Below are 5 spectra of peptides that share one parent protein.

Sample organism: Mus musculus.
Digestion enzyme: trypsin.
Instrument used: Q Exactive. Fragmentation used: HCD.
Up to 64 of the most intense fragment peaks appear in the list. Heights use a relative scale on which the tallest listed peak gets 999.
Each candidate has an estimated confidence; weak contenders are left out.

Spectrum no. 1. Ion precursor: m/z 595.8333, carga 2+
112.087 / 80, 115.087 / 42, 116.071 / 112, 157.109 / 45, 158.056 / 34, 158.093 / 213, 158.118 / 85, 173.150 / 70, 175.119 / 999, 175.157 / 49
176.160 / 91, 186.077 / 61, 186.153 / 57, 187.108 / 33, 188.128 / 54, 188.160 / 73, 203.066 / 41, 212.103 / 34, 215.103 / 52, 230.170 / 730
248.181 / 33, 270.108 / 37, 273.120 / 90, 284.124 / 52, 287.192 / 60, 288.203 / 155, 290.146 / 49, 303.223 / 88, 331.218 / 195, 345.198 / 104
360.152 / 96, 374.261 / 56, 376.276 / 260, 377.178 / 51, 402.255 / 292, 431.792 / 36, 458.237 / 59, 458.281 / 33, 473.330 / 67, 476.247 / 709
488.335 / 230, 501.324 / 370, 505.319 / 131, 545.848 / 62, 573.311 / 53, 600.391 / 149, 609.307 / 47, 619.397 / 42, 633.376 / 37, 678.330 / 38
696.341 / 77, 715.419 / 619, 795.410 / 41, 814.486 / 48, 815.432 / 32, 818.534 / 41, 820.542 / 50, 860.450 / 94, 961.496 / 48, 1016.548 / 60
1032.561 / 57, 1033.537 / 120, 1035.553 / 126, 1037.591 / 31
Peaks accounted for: 175.119 y1, 290.146 y2, 377.178 y3, 476.247 y4, 860.450 y8, 331.218 b1, 402.255 b2, 501.324 b3, 600.391 b4, 715.419 b5, 814.486 b6, 1016.548 b8, 157.109 y1-H2O, 158.093 y1-NH3, 273.120 y2-NH3, 360.152 y3-NH3, 458.237 y4-H2O, 303.223 a1, 374.261 a2, 473.330 a3, 187.108 int(VS), 203.066 int(SD), 215.103 int(VD), 112.087 immonium R-NH3, 230.170 cleaved tag
First choice: [+229.1629]-TAVVDVSDR - very strong, 99%

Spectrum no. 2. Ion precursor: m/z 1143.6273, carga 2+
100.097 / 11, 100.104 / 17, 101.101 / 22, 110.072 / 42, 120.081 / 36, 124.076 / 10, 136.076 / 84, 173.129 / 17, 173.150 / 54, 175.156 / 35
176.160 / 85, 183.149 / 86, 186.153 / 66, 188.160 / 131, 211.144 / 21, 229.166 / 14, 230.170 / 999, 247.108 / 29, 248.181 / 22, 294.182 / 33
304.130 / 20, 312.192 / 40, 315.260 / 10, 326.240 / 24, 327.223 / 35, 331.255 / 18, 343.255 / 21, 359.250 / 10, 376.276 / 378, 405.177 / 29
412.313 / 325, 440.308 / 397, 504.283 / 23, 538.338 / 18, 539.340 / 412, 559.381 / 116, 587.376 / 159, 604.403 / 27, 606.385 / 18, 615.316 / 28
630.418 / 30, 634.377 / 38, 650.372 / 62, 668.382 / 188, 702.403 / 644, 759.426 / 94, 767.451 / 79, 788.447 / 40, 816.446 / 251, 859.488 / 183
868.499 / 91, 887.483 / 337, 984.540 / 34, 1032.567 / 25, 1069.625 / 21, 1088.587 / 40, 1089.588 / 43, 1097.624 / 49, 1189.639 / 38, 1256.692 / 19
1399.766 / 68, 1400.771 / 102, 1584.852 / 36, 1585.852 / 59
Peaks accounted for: 376.276 y1, 539.340 y2, 668.382 y3, 767.451 y4, 868.499 y5, 1088.587 y7, 1189.639 y8, 1399.766 y10, 1584.852 y13, 327.223 b1, 440.308 b2, 587.376 b3, 702.403 b4, 759.426 b5, 816.446 b6, 887.483 b7, 984.540 b8, 1097.624 b9, 359.250 y1-NH3, 650.372 y3-H2O, 412.313 a2, 559.381 a3, 788.447 a6, 859.488 a7, 1069.625 a9, 183.149 int(PI-CO), 211.144 int(PI), 294.182 int(PIT-H2O), 312.192 int(PIT), 120.081 immonium F, 136.076 immonium Y, 230.170 cleaved tag, 1089.588 y7 13C, 1400.771 y10 13C, 1585.852 y13 13C
First choice: [+229.1629]-PLFDGGAPITGYTVEYK[+229.1629] - very strong, 99%

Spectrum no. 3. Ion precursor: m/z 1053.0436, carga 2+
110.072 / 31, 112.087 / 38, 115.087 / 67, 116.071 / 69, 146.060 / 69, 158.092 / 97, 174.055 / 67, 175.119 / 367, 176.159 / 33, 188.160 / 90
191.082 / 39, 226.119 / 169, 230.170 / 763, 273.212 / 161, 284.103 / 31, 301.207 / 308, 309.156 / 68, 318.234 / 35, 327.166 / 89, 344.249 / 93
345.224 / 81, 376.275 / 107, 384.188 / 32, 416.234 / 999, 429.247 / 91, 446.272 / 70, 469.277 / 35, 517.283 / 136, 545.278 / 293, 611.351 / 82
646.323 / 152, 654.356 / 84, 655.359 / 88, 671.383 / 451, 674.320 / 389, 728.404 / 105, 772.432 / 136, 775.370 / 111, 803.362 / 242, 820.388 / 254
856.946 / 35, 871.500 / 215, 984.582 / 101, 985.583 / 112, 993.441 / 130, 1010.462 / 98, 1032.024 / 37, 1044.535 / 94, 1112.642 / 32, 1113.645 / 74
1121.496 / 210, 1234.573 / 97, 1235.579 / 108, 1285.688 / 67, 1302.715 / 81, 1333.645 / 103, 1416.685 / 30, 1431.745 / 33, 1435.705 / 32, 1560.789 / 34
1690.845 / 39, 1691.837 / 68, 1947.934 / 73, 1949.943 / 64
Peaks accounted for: 175.119 y1, 345.224 y3, 446.272 y4, 671.383 y6, 772.432 y7, 871.500 y8, 984.582 y9, 1112.642 y10, 1302.715 y11, 1560.789 y13, 301.207 b1, 416.234 b2, 545.278 b3, 674.320 b4, 803.362 b5, 993.441 b6, 1121.496 b7, 1234.573 b8, 1333.645 b9, 158.092 y1-NH3, 429.247 y4-NH3, 654.356 y6-NH3, 1285.688 y11-NH3, 1416.685 b10-H2O, 273.212 a1, 517.283 a3, 646.323 a4, 775.370 a5, 1044.535 precursor-NH3²⁺, 226.119 int(PQ), 309.156 int(TPQ-H2O), 327.166 int(TPQ), 384.188 int(PQTG), 112.087 immonium R-NH3, 230.170 cleaved tag, 985.583 y9 13C, 1235.579 b8 13C
First choice: [+229.1629]-ADEEEW[+3.9949]QIVTPQTGLR - strong, 90%

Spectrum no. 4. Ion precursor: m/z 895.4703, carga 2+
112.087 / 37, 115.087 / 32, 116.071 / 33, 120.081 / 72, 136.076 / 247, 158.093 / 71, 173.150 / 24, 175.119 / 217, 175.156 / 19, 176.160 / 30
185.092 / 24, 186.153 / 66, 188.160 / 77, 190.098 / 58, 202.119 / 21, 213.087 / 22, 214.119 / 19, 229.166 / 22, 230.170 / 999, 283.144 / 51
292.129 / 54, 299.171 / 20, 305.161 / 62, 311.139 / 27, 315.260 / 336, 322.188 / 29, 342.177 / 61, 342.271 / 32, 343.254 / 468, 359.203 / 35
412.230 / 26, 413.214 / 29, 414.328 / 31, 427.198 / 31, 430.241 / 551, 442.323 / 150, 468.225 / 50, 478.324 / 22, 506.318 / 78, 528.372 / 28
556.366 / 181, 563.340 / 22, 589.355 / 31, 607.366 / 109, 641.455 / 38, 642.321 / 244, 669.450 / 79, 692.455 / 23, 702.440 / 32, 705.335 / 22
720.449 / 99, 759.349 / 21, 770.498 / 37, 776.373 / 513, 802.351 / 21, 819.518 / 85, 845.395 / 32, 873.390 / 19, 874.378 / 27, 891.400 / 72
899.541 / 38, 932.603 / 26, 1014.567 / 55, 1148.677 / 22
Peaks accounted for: 175.119 y1, 322.188 y2, 705.335 y5, 776.373 y6, 891.400 y7, 343.254 b1, 442.323 b2, 556.366 b3, 669.450 b4, 770.498 b5, 899.541 b6, 1014.567 b7, 158.093 y1-NH3, 305.161 y2-NH3, 468.225 y3-NH3, 759.349 y6-NH3, 874.378 y7-NH3, 315.260 a1, 414.328 a2, 528.372 a3, 641.455 a4, 214.119 int(VN), 283.144 int(YF-CO), 292.129 int(AGY), 311.139 int(YF), 112.087 immonium R-NH3, 120.081 immonium F, 136.076 immonium Y, 230.170 cleaved tag
First choice: [+229.1629]-IVNLTEN[+0.9840]AGYYFR - very strong, 99%

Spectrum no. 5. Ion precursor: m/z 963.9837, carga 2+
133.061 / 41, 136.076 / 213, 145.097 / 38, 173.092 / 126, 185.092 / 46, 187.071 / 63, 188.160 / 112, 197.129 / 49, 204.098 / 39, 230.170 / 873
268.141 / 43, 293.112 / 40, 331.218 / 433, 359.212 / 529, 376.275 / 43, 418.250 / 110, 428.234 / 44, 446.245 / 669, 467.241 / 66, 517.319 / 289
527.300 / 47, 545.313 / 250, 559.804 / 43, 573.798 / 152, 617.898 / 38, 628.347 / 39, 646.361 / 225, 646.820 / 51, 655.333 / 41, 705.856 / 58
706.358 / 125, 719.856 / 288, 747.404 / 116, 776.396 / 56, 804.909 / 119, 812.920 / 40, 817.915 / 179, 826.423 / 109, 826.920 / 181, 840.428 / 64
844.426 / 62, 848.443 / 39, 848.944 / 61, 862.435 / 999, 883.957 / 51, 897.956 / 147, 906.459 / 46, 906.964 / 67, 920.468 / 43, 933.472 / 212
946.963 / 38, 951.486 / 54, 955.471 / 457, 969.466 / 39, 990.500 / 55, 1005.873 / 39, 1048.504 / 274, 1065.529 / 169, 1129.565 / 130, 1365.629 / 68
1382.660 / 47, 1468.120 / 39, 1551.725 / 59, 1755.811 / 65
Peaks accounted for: 133.061 y1, 204.098 y2, 1065.529 y10, 1382.660 y13, 359.212 b1, 446.245 b2, 545.313 b3, 646.361 b4, 747.404 b5, 862.435 b6, 933.472 b7, 990.500 b8, 573.798 b9²⁺, 655.333 b10²⁺, 719.856 b11²⁺, 776.396 b12²⁺, 826.920 b13²⁺, 897.956 b15²⁺, 187.071 y2-NH3, 1048.504 y10-NH3, 1365.629 y13-NH3, 1551.725 y15-NH3, 428.234 b2-H2O, 527.300 b3-H2O, 628.347 b4-H2O, 844.426 b6-H2O, 1129.565 b9-NH3, 646.820 b10-NH3²⁺, 817.915 b13-H2O²⁺, 331.218 a1, 418.250 a2, 517.319 a3, 955.471 precursor-NH3²⁺, 145.097 int(TA-CO), 173.092 int(TA), 293.112 int(YE), 136.076 immonium Y, 230.170 cleaved tag
First choice: [+229.1629]-ESVTTDAGRYEITAAN - very strong, 99%

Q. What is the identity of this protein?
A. Titin (Ttn, A2ASS6).